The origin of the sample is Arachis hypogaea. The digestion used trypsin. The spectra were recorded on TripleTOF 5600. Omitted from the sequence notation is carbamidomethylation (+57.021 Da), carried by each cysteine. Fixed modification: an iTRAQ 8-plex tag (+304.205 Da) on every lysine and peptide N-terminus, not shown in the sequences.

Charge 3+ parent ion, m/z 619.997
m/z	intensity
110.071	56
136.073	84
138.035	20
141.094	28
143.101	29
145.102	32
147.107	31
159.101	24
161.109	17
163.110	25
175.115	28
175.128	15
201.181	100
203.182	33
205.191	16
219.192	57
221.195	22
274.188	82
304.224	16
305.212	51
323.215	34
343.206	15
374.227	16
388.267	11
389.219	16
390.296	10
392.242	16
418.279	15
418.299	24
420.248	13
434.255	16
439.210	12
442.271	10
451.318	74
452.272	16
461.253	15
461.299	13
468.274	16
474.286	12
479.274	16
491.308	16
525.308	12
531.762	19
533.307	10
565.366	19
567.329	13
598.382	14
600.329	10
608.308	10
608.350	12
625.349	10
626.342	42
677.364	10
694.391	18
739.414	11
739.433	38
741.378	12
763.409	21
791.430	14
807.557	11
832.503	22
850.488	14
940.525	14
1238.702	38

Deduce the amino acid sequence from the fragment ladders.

The precursor ion at m/z 619.997 carries charge 3+, so its neutral mass is 1856.969 Da.

From a start of water plus a proton (19.018), the y ions read from the C-terminal end:
y1 451.318: +432.300 = K(+304.21)
y2 565.366: +114.048 = N
y3 694.391: +129.025 = E
Whole peptide (MH+) minus the last y ion: 1163.59 = an unresolved gap

b series (read from the N-terminus; start 1.007, a proton):
b1 392.242: +391.235 = S with the terminal +304.21
b2 479.274: +87.032 = S
b3 626.342: +147.068 = F
b4 739.433: +113.091 = L/I

Between the cleavages of b 739.433 and y 694.391, by the precursor mass: 425.16 = an unresolved gap

Result: SSFL[425.16 Da]ENK, incomplete where a mass is shown. L is written for L/I.

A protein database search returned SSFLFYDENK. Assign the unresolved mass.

FYD weighs 425.159, for the gap of 425.16.
The peptide's calculated mass is 1856.977 Da.

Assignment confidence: 99%
Annotation:
  451.318 y1
  565.366 y2
  694.391 y3
  392.242 b1
  479.274 b2
  626.342 b3
  739.433 b4
  791.430 y4-H2O
  608.308 y7-NH3^2
  136.073 imm(Y)
  305.212 whole tag